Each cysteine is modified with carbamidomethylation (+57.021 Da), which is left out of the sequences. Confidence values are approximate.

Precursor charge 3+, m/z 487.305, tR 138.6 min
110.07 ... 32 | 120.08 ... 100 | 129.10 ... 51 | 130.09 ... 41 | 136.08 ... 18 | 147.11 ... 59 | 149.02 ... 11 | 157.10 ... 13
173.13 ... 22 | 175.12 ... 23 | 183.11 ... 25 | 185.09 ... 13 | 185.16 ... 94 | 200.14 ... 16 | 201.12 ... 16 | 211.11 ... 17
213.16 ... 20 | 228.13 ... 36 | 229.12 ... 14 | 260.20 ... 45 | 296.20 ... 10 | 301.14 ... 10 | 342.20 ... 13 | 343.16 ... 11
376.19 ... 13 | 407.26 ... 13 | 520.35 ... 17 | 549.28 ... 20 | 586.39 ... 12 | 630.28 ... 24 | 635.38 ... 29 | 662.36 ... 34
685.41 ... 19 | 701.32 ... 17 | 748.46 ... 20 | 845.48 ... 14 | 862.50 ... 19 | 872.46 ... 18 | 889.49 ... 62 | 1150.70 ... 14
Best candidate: VLPSLNHLINVLK, 90%
Chemical formula: C68H118N18O17
Explained intensity: 40%
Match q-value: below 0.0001
Fragment matches: 185.16: a_2, 147.11: y_1, 129.10: y_1-18, 260.20: y_2, 130.09: y_1-17, 662.36: internal PSLNHL, 110.07: H immonium, 213.16: b_2, 549.28: internal PSLNH, 1150.70: y_10, 586.39: y_5

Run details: Source species: Schistosoma mansoni. The sample: material: male posterior third (back end); time: adult, 45 days after mouse infection; sex: male. Peptides were generated by digestion with trypsin.